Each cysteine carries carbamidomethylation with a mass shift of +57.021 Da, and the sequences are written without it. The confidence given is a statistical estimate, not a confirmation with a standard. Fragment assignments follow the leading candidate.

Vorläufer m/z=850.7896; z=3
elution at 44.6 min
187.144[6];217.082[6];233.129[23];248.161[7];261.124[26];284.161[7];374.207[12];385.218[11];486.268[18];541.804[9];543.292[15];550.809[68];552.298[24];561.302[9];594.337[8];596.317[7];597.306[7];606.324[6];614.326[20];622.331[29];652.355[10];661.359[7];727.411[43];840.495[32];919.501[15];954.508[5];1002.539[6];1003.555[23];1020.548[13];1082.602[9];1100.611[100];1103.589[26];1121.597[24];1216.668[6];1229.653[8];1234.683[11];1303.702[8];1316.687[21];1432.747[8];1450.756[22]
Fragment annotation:
  217.08 int SE
  233.13 int PY-CO
  248.16 y2
  261.12 int PY
  374.21 int PYI
  385.22 y3
  486.27 y4
  541.80 y9-H2O++
  550.81 y9++
  552.30 b11-H2O++
  561.30 b11++
  594.34 a6
  596.32 y5-H2O
  606.32 y10-H2O++
  614.33 y5
  622.33 b6
  652.36 b13-H2O++
  661.36 b13++
  727.41 y6
  840.50 y7
  919.50 b9
  1002.54 b10-H2O
  1003.56 y8
  1020.55 b10
  1082.60 y9-H2O
  1100.61 y9
  1103.59 b11-H2O
  1121.60 b11
  1216.67 b12-H2O
  1229.65 y10
  1234.68 b12
  1303.70 b13-H2O
  1316.69 y11
  1432.75 b14-H2O
  1450.76 b14
Possible peptides:
- LGNSLHPTVTTISEPYIIQTHTK	99%
Precursor mass error: -0.8 ppm
Share of listed intensity explained: 94%
Cleavages seen: 14 of 22
Neutral mass: 2549.347 Da

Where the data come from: Taxonomy: Homo sapiens. Precursors were fragmented using HCD.